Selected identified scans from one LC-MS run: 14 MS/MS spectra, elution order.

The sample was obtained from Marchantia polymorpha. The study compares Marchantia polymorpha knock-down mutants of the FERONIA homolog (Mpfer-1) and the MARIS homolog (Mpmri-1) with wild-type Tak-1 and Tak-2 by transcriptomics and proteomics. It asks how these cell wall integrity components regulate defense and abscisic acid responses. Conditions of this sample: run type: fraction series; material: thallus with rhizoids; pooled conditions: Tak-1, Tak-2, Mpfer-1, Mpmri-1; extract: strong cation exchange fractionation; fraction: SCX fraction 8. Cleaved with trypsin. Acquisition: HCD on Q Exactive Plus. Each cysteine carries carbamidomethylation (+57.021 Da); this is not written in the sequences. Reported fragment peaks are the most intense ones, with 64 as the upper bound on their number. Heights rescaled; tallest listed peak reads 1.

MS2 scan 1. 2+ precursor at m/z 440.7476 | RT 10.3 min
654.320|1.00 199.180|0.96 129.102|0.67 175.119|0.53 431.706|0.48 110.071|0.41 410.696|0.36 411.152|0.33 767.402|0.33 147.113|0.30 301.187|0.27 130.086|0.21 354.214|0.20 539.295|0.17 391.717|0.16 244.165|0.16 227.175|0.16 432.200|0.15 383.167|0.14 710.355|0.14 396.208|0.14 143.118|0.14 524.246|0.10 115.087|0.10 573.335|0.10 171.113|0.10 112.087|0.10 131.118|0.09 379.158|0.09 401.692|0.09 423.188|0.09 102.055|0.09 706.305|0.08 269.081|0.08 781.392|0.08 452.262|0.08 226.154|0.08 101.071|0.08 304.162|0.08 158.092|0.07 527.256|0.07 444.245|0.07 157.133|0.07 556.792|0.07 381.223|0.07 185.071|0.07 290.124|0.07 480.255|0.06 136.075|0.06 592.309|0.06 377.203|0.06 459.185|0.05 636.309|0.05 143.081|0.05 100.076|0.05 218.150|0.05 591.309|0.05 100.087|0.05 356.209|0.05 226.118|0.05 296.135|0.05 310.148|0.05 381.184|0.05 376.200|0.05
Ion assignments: 147.113 is y1 +K; 244.165 is y2 +P; 381.223 is y3 +H; 452.262 is y4 +A; 539.295 is y5 +S; 654.320 is y6 +D; 767.402 is y7 +I; 227.175 is b2 +II; 129.102 is y1-H2O; 130.086 is y1-NH3; 226.154 is y2-H2O; 636.309 is y6-H2O; 199.180 is a2; 296.135 is int. SAH; 110.071 is H immonium
Assignment: IIDSAHPK [almost certain]
Chemical formula: C39H65N11O12
Theoretical neutral mass: 879.4814 Da
Mass error: -0.9 ppm
Bond coverage: 7 of 7

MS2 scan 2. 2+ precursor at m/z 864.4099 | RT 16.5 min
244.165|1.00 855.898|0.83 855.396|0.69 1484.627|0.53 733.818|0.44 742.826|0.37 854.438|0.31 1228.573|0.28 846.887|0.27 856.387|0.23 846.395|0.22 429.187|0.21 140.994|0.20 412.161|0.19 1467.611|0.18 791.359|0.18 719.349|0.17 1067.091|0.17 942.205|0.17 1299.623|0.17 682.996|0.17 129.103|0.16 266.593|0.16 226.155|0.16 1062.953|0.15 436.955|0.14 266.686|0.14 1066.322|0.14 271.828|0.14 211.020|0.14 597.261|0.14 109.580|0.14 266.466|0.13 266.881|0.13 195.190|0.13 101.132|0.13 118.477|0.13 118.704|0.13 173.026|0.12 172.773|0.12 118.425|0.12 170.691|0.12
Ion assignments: 244.165 is y2 +PK; 854.438 is y8; 1228.573 is y12; 1299.623 is y13 +A; 429.187 is b3 +QYH; 1484.627 is b14; 742.826 is b14^2; 791.359 is b15^2 +P; 129.103 is y1-H2O; 226.155 is y2-H2O; 412.161 is b3-NH3; 1467.611 is b14-NH3; 733.818 is b14-H2O^2; 855.396 is prec-H2O^2; 855.898 is prec-NH3^2
Assignment: QYHASTADGNPARDPK [highly likely]
Chemical formula: C72H110N24O26
Theoretical neutral mass: 1726.8023 Da
Mass error: +1.7 ppm
Bond coverage: 5 of 15
Source protein: Acyl-CoA dehydrogenase family member 11 (AXG93_1543s1150, A0A176VXF5)

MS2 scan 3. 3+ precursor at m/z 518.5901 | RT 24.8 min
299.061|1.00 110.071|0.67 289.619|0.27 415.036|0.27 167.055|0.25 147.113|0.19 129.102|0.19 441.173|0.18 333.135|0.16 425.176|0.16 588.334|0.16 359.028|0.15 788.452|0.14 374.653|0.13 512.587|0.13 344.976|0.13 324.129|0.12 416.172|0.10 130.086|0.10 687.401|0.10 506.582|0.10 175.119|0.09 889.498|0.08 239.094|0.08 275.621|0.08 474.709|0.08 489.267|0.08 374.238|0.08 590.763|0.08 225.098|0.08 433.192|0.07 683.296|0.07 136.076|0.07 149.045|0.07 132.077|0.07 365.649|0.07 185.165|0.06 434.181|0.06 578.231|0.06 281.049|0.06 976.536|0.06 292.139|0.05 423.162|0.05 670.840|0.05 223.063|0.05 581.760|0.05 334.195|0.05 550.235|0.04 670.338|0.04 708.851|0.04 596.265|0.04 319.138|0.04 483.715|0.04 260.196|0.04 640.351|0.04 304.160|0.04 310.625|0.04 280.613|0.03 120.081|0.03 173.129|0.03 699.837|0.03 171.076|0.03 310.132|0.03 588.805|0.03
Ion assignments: 147.113 is y1 +K; 260.196 is y2 +L; 374.238 is y3 +N; 489.267 is y4 +D; 588.334 is y5 +V; 687.401 is y6 +V; 788.452 is y7 +T; 889.498 is y8 +T; 976.536 is y9 +S; 708.851 is y13^2; 225.098 is b2 +HS; 441.173 is b4 +SE; 578.231 is b5 +H; 289.619 is b5^2; 333.135 is b6^2 +S; 434.181 is b8^2 +TT; 483.715 is b9^2 +V; 590.763 is b11^2 +VD; 129.102 is y1-H2O; 130.086 is y1-NH3; 423.162 is b4-H2O; 280.613 is b5-H2O^2; 324.129 is b6-H2O^2; 374.653 is b7-H2O^2; 425.176 is b8-H2O^2; 474.709 is b9-H2O^2; 581.760 is b11-H2O^2; 550.235 is a5; 512.587 is prec-H2O^3; 110.071 is H immonium
Assignment: HSSEHSTTVVDNLK [almost certain]
Chemical formula: C64H104N20O25
Theoretical neutral mass: 1552.7481 Da
Mass error: +0.2 ppm
Bond coverage: 12 of 13

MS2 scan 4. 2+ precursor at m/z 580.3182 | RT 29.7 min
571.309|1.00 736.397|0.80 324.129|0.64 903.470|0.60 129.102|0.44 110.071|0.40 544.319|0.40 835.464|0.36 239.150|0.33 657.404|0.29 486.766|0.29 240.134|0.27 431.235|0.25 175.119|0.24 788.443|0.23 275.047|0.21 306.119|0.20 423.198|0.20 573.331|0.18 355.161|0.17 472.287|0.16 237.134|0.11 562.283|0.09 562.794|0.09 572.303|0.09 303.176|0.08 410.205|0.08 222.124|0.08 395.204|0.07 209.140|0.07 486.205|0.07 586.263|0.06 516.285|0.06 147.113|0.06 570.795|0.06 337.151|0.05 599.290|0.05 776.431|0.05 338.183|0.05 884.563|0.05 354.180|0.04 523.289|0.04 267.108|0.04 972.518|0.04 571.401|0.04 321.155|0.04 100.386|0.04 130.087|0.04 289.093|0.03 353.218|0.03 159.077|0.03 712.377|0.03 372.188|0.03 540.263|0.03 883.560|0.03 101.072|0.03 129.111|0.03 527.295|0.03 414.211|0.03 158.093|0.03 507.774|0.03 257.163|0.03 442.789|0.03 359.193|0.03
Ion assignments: 175.119 is y1 +R; 303.176 is y2 +Q; 431.235 is y3 +Q; 544.319 is y4 +L; 657.404 is y5 +L; 788.443 is y6 +M; 903.470 is y7 +D; 516.285 is y8^2 +K; 257.163 is b2 +QK; 372.188 is b3 +D; 158.093 is y1-NH3; 414.211 is y3-NH3; 527.295 is y4-NH3; 507.774 is y8-NH3^2; 239.150 is b2-H2O; 240.134 is b2-NH3; 354.180 is b3-H2O; 355.161 is b3-NH3; 486.205 is b4-NH3; 599.290 is b5-NH3; 101.072 is a1; 571.309 is prec-H2O^2
Assignment: QKDMLLQQR [almost certain]
Chemical formula: C48H86N16O15S
Theoretical neutral mass: 1158.6179 Da
Mass error: +3.4 ppm
Bond coverage: 8 of 8
Likely interfering peptide: GEHVYTPVTR, charge 2, m/z 579.80; its peaks: 324.129 is b3; 423.198 is b4; 472.287 is y4; 573.331 is y5; 586.263 is b5; 736.397 is y6; 835.464 is y7; 972.518 is y8

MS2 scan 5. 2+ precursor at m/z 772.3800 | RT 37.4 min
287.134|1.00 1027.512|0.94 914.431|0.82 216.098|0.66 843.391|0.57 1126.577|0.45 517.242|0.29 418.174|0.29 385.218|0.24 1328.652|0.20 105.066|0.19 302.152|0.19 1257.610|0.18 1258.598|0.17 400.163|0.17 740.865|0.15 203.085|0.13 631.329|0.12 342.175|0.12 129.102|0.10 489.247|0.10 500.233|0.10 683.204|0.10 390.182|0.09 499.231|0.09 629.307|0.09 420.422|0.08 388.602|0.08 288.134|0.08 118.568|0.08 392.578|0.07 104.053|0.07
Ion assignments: 385.218 is y3 +HTK; 843.391 is y8; 914.431 is y9 +A; 1027.512 is y10 +L; 1126.577 is y11 +V; 1257.610 is y12 +M; 629.307 is y12^2; 1328.652 is y13 +A; 216.098 is b2 +SQ; 287.134 is b3 +A; 418.174 is b4 +M; 517.242 is b5 +V; 129.102 is y1-H2O; 400.163 is b4-H2O; 499.231 is b5-H2O; 390.182 is a4; 489.247 is a5; 203.085 is int. AM; 302.152 is int. AMV; 104.053 is M immonium
Assignment: SQAMVLAASNADHTK [almost certain]
Chemical formula: C63H106N20O23S
Theoretical neutral mass: 1542.7460 Da
Mass error: -0.4 ppm
Bond coverage: 7 of 14

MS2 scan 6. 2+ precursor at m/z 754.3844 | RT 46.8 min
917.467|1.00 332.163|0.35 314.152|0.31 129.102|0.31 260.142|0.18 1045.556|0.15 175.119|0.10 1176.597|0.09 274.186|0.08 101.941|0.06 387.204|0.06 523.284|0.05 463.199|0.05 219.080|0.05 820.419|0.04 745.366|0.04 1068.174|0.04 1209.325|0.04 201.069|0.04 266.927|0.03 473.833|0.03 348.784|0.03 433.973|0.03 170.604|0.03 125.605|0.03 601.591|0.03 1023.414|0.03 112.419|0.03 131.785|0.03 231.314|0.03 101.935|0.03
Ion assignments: 175.119 is y1 +R; 274.186 is y2 +V; 820.419 is y7; 917.467 is y8 +P; 1045.556 is y9 +K; 523.284 is y9^2; 1176.597 is y10 +M; 219.080 is b2 +MS; 332.163 is b3 +L; 463.199 is b4 +M; 201.069 is b2-H2O; 314.152 is b3-H2O; 745.366 is prec-H2O^2; 260.142 is int. MK
Assignment: MSLMKPTTNTEVR [almost certain]
Chemical formula: C62H110N18O21S2
Theoretical neutral mass: 1506.7534 Da
Mass error: +0.5 ppm
Bond coverage: 7 of 12
Source protein: Peroxidase (AXG93_2956s1350, A0A176WD29)

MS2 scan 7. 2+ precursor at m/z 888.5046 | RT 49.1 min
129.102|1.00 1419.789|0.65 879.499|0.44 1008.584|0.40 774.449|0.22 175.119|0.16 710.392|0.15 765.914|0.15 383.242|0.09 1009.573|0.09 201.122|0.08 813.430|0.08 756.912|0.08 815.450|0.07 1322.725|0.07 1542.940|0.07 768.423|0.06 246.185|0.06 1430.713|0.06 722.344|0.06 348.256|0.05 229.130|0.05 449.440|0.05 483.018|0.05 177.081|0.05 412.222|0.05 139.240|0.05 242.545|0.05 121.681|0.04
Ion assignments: 246.185 is y2 +VK; 383.242 is y3 +H; 1008.584 is y9; 1322.725 is y12 +NSL; 1419.789 is y13 +P; 710.392 is y13^2; 774.449 is y14^2 +K; 768.423 is b7; 765.914 is b14^2; 815.450 is b15^2 +V; 129.102 is y1-H2O; 756.912 is b14-H2O^2; 201.122 is a2; 879.499 is prec-H2O^2
Assignment: EVKPNSLPVTQTVHVK [highly likely]
Chemical formula: C79H134N22O24
Theoretical neutral mass: 1774.9941 Da
Mass error: +0.3 ppm
Bond coverage: 7 of 15

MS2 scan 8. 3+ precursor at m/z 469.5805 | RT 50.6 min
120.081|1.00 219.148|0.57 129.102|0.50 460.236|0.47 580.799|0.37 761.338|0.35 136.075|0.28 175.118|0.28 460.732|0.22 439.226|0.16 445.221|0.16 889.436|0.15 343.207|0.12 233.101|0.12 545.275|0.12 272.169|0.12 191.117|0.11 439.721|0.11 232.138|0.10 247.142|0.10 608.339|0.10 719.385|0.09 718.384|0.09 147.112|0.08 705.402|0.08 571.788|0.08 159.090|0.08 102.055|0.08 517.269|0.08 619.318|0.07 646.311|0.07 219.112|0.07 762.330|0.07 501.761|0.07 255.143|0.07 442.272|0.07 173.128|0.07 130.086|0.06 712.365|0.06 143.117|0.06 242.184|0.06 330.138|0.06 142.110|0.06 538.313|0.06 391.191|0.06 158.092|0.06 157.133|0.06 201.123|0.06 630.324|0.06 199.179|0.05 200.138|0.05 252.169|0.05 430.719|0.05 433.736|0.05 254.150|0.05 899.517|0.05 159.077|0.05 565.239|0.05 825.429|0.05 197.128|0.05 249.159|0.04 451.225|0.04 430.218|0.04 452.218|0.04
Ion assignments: 175.118 is y1 +R; 517.269 is y4 +NID; 646.311 is y5 +E; 761.338 is y6 +D; 889.436 is y7 +K; 445.221 is y7^2; 501.761 is y8^2 +L; 545.275 is y9^2 +S; 580.799 is y10^2 +A; 630.324 is y11^2 +V; 247.142 is b2 +FV; 158.092 is y1-NH3; 571.788 is y10-H2O^2; 219.148 is a2; 159.077 is int. AS; 173.128 is int. SL-CO; 201.123 is int. SL; 242.184 is int. LK; 102.055 is E immonium; 120.081 is F immonium
Assignment: FVASLKDENIDR [almost certain]
Chemical formula: C61H99N17O21
Theoretical neutral mass: 1405.7201 Da
Mass error: -0.3 ppm
Bond coverage: 9 of 11

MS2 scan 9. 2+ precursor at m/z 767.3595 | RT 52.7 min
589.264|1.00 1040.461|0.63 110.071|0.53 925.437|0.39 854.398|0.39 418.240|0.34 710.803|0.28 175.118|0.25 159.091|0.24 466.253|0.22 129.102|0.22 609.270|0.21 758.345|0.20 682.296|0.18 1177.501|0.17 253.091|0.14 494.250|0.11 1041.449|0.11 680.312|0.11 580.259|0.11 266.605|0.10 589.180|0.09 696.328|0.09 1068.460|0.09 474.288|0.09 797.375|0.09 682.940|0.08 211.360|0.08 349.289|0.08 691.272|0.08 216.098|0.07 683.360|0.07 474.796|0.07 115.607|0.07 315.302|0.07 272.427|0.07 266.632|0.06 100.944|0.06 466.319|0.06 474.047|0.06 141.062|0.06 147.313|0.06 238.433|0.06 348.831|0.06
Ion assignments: 175.118 is y1 +R; 418.240 is y4 +AAT; 696.328 is y6 +YD; 797.375 is y7 +T; 854.398 is y8 +G; 925.437 is y9 +A; 1040.461 is y10 +D; 589.264 is y11^2 +H; 682.296 is y12^2 +W; 494.250 is b4; 609.270 is b5 +D; 680.312 is b6 +A; 580.259 is y11-H2O^2; 466.253 is a4; 758.345 is prec-H2O^2; 253.091 is int. HD; 110.071 is H immonium; 159.091 is W immonium
Assignment: LGWHDAGTYDAATR [almost certain]
Chemical formula: C67H96N20O22
Theoretical neutral mass: 1532.7008 Da
Mass error: +2.4 ppm
Bond coverage: 9 of 13
Source protein: L-ascorbate peroxidase (AXG93_4773s1240, A0A176WKK7)

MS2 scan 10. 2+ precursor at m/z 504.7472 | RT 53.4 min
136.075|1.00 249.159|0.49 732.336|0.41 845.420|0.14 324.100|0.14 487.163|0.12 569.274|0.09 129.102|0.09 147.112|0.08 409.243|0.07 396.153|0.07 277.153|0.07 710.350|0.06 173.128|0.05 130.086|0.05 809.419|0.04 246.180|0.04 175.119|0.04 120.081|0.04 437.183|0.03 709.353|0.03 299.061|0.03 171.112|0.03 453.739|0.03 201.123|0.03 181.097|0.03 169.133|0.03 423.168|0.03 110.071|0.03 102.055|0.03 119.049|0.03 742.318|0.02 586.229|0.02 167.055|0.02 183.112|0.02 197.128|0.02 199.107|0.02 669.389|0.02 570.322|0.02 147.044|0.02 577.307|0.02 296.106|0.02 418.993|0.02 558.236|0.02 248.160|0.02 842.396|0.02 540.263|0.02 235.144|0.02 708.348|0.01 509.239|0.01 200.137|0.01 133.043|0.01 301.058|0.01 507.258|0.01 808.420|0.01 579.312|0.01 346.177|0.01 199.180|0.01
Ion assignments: 147.112 is y1 +K; 246.180 is y2 +V; 409.243 is y3 +Y; 569.274 is y4 +C; 732.336 is y5 +Y; 845.420 is y6 +L; 277.153 is b2 +YL; 129.102 is y1-H2O; 130.086 is y1-NH3; 249.159 is a2; 296.106 is int. YC-CO; 324.100 is int. YC; 423.168 is int. CYV; 437.183 is int. LYC; 487.163 is int. YCY; 586.229 is int. YCYV; 133.043 is C(cam) immonium; 136.075 is Y immonium
Assignment: YLYCYVK [almost certain]
Chemical formula: C49H69N9O12S
Theoretical neutral mass: 1007.4786 Da
Mass error: +1.2 ppm
Bond coverage: 6 of 6
Source protein: Phospholipase A1 (AXG93_223s1230, A0A176W5H7)

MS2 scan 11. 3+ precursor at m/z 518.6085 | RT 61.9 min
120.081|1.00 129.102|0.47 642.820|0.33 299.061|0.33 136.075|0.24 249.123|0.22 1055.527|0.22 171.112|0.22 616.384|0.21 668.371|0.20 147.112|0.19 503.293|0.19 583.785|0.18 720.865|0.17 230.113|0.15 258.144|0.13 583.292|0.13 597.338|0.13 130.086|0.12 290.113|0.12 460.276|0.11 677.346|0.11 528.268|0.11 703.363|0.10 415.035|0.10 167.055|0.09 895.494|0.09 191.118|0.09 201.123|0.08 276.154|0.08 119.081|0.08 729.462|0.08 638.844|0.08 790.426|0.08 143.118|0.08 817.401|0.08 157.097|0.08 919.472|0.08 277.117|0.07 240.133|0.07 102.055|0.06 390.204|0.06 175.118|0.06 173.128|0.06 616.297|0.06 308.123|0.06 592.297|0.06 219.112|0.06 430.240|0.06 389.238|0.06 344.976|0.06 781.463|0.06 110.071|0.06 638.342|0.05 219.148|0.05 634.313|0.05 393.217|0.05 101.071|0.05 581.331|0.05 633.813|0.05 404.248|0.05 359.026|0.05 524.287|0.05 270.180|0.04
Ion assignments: 147.112 is y1 +K; 276.154 is y2 +E; 389.238 is y3 +L; 460.276 is y4 +A; 597.338 is y5 +H; 668.371 is y6 +A; 895.494 is y8 +NI; 1055.527 is y9 +C; 528.268 is y9^2; 592.297 is y10^2 +Q; 642.820 is y11^2 +T; 720.865 is y13^2 +GV; 171.112 is b2 +LG; 270.180 is b3 +V; 583.292 is b11^2; 129.102 is y1-H2O; 130.086 is y1-NH3; 258.144 is y2-H2O; 583.785 is y10-NH3^2; 633.813 is y11-H2O^2; 634.313 is y11-NH3^2; 143.118 is a2; 101.071 is Q immonium; 102.055 is E immonium; 110.071 is H immonium
Assignment: LGVTQCNIAHALEK [almost certain]
Chemical formula: C66H112N20O21S
Theoretical neutral mass: 1552.8032 Da
Mass error: +0.3 ppm
Bond coverage: 12 of 13
Source protein: Sucrose synthase (MARPO_0122s0057, A0A2R6W9W3)

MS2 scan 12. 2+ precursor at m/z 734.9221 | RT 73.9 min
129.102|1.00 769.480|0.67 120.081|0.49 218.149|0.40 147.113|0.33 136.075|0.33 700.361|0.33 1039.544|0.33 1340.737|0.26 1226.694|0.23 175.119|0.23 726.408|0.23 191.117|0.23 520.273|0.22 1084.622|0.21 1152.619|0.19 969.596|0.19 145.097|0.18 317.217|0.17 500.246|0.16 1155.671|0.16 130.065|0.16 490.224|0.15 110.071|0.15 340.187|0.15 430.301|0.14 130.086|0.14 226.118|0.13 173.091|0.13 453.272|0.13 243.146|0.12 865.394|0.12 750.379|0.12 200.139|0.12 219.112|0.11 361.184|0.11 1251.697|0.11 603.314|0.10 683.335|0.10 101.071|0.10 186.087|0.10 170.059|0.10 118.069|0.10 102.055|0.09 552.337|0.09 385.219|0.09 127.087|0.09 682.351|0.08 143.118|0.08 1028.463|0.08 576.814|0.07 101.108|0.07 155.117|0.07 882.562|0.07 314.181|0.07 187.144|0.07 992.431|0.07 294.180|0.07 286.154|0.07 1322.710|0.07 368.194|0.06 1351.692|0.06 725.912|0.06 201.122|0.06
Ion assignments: 147.113 is y1 +K; 218.149 is y2 +A; 317.217 is y3 +V; 430.301 is y4 +L; 769.480 is y7 +PLE; 882.562 is y8 +I; 969.596 is y9 +S; 1084.622 is y10 +D; 1155.671 is y11 +A; 1226.694 is y12 +A; 1340.737 is y13 +N; 243.146 is b2 +KN; 314.181 is b3 +A; 385.219 is b4 +A; 500.246 is b5 +D; 700.361 is b7 +SI; 1039.544 is b10 +PLE; 520.273 is b10^2; 1152.619 is b11 +L; 576.814 is b11^2; 1251.697 is b12 +V; 129.102 is y1-H2O; 130.086 is y1-NH3; 200.139 is y2-H2O; 201.122 is y2-NH3; 226.118 is b2-NH3; 368.194 is b4-NH3; 682.351 is b7-H2O; 683.335 is b7-NH3; 101.108 is a1; 725.912 is prec-H2O^2; 726.408 is prec-NH3^2; 186.087 is int. NA; 340.187 is int. PLE; 453.272 is int. IPLE; 552.337 is int. PLELV; 102.055 is E immonium
Assignment: KNAADSIPLELVAK [almost certain]
Chemical formula: C65H113N17O21
Theoretical neutral mass: 1467.8297 Da
Mass error: -0.0 ppm
Bond coverage: 11 of 13
Source protein: Eukaryotic translation initiation factor 3 subunit K (Mp_5g18860, A0AAF6BJW0)

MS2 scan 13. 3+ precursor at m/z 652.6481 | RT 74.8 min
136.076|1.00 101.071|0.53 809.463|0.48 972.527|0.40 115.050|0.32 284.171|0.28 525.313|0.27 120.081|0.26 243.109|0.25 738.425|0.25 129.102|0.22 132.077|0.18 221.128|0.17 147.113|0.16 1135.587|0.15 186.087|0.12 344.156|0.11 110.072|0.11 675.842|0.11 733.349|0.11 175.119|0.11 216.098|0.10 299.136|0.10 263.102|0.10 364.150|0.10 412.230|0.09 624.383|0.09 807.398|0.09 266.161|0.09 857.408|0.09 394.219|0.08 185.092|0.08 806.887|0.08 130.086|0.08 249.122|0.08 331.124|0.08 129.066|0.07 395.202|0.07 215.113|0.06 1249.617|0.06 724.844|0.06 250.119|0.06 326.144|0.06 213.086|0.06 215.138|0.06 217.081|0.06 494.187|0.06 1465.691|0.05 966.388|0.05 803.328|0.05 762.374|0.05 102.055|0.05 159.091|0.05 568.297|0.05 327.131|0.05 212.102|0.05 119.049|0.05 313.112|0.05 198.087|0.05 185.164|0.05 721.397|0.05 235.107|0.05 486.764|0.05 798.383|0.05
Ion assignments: 147.113 is y1 +K; 284.171 is y2 +H; 412.230 is y3 +Q; 525.313 is y4 +L; 624.383 is y5 +V; 738.425 is y6 +N; 809.463 is y7 +A; 972.527 is y8 +Y; 486.764 is y8^2; 1135.587 is y9 +Y; 568.297 is y9^2; 1249.617 is y10 +N; 675.842 is y11^2 +T; 1465.691 is y12 +D; 733.349 is y12^2; 806.887 is y13^2 +F; 857.408 is y14^2 +T; 115.050 is b2 +GG; 243.109 is b3 +Q; 344.156 is b4 +T; 129.102 is y1-H2O; 130.086 is y1-NH3; 266.161 is y2-H2O; 394.219 is y3-H2O; 395.202 is y3-NH3; 721.397 is y6-NH3; 724.844 is y12-NH3^2; 798.383 is y13-NH3^2; 326.144 is b4-H2O; 327.131 is b4-NH3; 803.328 is b8-H2O; 966.388 is b9-H2O; 215.113 is a3; 186.087 is int. GQ; 198.087 is int. TN-H2O; 216.098 is int. TN; 217.081 is int. DT; 221.128 is int. TF-CO; 235.107 is int. YA; 249.122 is int. TF; 263.102 is int. FD; 313.112 is int. DTN-H2O; 331.124 is int. DTN; 364.150 is int. TFD; 494.187 is int. DTNY; 101.071 is Q immonium; 110.072 is H immonium; 120.081 is F immonium; 136.076 is Y immonium
Assignment: GGQTFDTNYYANVLQHK [almost certain]
Chemical formula: C87H126N24O28
Theoretical neutral mass: 1954.9173 Da
Mass error: +2.6 ppm
Bond coverage: 15 of 16

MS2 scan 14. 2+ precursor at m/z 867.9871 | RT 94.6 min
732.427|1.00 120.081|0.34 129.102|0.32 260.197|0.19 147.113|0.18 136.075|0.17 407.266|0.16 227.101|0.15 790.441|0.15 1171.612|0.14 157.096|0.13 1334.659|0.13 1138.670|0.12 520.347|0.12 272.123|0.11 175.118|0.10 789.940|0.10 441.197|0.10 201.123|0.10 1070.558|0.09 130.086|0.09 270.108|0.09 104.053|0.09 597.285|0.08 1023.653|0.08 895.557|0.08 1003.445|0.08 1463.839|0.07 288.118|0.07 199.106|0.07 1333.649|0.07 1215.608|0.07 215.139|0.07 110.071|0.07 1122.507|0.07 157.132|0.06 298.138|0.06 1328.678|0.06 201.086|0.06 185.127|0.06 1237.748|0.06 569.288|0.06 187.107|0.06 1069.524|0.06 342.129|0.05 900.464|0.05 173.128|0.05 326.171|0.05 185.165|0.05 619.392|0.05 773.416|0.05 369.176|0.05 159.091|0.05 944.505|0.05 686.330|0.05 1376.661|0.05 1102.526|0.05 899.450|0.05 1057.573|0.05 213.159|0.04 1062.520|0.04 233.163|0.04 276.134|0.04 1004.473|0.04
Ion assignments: 147.113 is y1 +K; 260.197 is y2 +L; 407.266 is y3 +F; 520.347 is y4 +L; 895.557 is y7 +YLV; 1023.653 is y8 +K; 1138.670 is y9 +D; 1237.748 is y10 +V; 1463.839 is y12 +PE; 732.427 is y12^2; 789.940 is y13^2 +D; 157.096 is b2 +GV; 272.123 is b3 +D; 369.176 is b4 +P; 597.285 is b6 +EV; 1215.608 is b11; 130.086 is y1-NH3; 129.102 is a2; 569.288 is a6; 185.165 is int. LV-CO; 199.106 is int. PE-CO; 213.159 is int. LV; 227.101 is int. PE; 326.171 is int. PEV; 342.129 is int. DPE; 441.197 is int. VDPE; 120.081 is F immonium; 136.075 is Y immonium; 790.441 is y13^2 13C
Assignment: GVDPEVDKYLVLFLK [almost certain]
Chemical formula: C83H131N17O23
Theoretical neutral mass: 1733.9604 Da
Mass error: -0.4 ppm
Bond coverage: 11 of 14